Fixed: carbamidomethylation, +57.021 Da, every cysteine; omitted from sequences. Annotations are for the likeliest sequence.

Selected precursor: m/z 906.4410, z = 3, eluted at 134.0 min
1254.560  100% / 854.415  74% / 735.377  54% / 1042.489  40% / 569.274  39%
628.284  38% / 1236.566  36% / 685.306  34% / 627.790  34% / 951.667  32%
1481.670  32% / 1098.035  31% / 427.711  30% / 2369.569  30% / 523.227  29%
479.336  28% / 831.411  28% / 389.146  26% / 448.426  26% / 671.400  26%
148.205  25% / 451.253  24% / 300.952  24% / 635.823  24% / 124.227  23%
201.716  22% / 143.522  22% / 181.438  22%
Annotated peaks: int. CEV = 389.146, y7^2 = 427.711, b5 = 523.227, b10^2 = 569.274, y11^2 = 627.790, b7 = 735.377, y7 = 854.415, y9 = 1042.489, y19^2 = 1098.035, y11-H2O = 1236.566, y11 = 1254.560, y13 = 1481.670
Ranked matches:
1. GDNHVLVLCEVLNPDSTPHETNTR (high)
Mass error: +5.0 ppm
Share of listed intensity explained: 55%
Cleavages seen: 7 of 23
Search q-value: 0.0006
Order not shown by the fragments: G1-V5, L6-V7, L8-E10, L12-N13, P14-D15, S16-T17, P18-R24

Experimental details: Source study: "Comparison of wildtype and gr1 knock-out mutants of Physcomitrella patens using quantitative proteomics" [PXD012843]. This sample is of Physcomitrium patens origin. Recorded for this sample: material: protonema; treatment: low light; mixed genotypes: wild type background (plastid roGFP2 sensor line) and gr1 knockout. For digestion, trypsin was used. Recorded with HCD fragmentation (instrument: Q Exactive).